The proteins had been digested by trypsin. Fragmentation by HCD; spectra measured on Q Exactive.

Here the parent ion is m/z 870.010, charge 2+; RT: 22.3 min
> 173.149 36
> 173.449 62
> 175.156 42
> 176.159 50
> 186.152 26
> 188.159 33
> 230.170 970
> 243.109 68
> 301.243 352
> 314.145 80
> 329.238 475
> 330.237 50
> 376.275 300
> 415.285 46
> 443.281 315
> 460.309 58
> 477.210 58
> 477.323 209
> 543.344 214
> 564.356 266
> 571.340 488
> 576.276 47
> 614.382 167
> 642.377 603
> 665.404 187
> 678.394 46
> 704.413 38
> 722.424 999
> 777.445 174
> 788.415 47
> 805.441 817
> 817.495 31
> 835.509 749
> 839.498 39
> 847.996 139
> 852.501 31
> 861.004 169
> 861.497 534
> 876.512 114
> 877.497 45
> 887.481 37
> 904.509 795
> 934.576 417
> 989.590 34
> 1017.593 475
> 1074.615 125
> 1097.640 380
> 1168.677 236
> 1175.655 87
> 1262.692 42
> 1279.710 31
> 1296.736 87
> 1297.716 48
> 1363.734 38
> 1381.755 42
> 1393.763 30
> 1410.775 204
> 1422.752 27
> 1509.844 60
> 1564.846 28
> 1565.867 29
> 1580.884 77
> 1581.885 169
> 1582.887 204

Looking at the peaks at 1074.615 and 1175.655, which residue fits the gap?
The gap is 101.040, which matches threonine (T), residue mass 101.048.

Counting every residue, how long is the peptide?
Residues: 12.

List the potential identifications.
(tmt)-VNQAYVIGTSTK(tmt) [99%]

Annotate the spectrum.
230.17 -> intact tag | 243.11 -> int(NQ) | 301.24 -> a1 | 314.15 -> int(NQA) | 329.24 -> b1 | 376.28 -> y1 | 415.29 -> a2 | 443.28 -> b2 | 477.21 -> int(NQAY) | 477.32 -> y2 | 543.34 -> a3 | 564.36 -> y3 | 571.34 -> b3 | 614.38 -> a4 | 642.38 -> b4 | 665.40 -> y4 | 704.41 -> y5-H2O | 722.42 -> y5 | 777.45 -> a5 | 788.42 -> b5-NH3 | 805.44 -> b5 | 817.50 -> y6-H2O | 835.51 -> y6 | 861.00 -> p-H2O²⁺ | 861.50 -> p-NH3²⁺ | 876.51 -> a6 | 887.48 -> b6-NH3 | 904.51 -> b6 | 934.58 -> y7 | 1017.59 -> b7 | 1074.62 -> b8 | 1097.64 -> y8 | 1168.68 -> y9 | 1175.66 -> b9 | 1262.69 -> b10 | 1279.71 -> y10-NH3 | 1296.74 -> y10 | 1363.73 -> b11 | 1393.76 -> y11-NH3 | 1410.78 -> y11